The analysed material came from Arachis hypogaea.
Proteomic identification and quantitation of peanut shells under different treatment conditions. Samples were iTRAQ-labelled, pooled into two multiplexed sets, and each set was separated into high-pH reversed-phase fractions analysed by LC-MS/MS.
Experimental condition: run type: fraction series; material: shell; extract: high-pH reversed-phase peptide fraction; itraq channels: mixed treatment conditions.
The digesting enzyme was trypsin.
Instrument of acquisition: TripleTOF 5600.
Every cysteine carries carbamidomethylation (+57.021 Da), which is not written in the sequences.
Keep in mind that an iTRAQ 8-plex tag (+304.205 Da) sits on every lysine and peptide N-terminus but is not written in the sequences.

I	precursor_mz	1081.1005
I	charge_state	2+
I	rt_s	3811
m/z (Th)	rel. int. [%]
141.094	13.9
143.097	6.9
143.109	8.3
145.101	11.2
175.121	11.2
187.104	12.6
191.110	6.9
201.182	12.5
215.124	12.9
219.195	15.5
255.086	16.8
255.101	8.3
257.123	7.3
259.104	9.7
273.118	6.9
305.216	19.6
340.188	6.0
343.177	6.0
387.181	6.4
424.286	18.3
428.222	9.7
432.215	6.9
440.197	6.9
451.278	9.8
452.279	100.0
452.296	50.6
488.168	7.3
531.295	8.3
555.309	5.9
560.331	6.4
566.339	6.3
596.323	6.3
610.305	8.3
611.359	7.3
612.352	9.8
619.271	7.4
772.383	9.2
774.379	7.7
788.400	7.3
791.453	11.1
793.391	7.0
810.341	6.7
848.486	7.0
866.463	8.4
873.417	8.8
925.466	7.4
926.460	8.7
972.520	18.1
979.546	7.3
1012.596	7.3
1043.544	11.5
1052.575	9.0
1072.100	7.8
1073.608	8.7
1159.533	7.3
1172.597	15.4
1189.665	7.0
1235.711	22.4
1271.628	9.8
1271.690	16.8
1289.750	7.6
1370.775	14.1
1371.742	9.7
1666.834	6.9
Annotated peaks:
- 175.121: y1
- 340.188: internal-PLE
- 424.286: a1
- 428.222: y8-H2O²⁺
- 432.215: y4
- 452.279: b1
- 531.295: y5
- 774.379: y7
- 791.453: b4
- 972.520: y9
- 1043.544: y10
- 1072.100: precursor-H2O²⁺
- 1172.597: y11
- 1189.665: b8
Peptide call: FPLEVVEAVVNEVGAER
Match probability: 99%
Modified residues: only the fixed ones; Elemental formula: C90[13C]7H157N24[15N]O30; Monoisotopic mass: 2160.1733 Da; Error: +6.1 ppm; Explained intensity: 32%; Backbone bonds with an ion: 9 of 16; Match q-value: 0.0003; Neutral mass: 2160.186 Da; Order not shown by the fragments: P2-E4, N11-E12, G14-E16